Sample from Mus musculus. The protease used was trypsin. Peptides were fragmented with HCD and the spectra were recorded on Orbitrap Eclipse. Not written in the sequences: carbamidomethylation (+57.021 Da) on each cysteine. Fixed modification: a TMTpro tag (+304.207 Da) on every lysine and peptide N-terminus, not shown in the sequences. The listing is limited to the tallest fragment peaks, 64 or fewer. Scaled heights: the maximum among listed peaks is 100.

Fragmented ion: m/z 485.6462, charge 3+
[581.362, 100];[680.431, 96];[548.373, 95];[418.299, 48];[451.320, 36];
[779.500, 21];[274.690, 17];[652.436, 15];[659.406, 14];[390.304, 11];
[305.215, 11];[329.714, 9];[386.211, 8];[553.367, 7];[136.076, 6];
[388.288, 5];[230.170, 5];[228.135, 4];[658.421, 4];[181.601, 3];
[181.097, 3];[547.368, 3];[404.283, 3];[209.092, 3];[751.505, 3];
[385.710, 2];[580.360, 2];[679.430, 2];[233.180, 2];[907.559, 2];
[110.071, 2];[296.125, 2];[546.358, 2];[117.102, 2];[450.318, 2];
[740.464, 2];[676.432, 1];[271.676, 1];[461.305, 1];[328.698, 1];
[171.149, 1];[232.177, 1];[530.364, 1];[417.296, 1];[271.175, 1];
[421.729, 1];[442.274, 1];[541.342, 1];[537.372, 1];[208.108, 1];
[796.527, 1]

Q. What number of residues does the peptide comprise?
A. Its length is 7 residues.

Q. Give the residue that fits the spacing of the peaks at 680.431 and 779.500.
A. Observed difference: 99.069. Matching residue: valine (V). Residue mass: 99.068.

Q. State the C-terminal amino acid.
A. Lysine, written K.

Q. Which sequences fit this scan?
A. {"IYVVQPK": "99%"}

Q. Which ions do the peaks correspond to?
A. 581.362 b(2), 680.431 b(3), 548.373 y(2), 418.299 b(1), 451.320 y(1), 779.500 b(4), 274.690 y(2)++, 652.436 a(3), 659.406 y(3)-NH3, 390.304 a(1), 305.215 cleaved tag, 553.367 a(2), 136.076 imm Y, 228.135 VQ internal, 658.421 y(3)-H2O, 751.505 a(4), 907.559 b(5), 676.432 y(3), 530.364 y(2)-H2O

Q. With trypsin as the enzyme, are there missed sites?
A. Count: 0.

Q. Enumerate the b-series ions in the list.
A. b1, b2, b3, b4 and b5.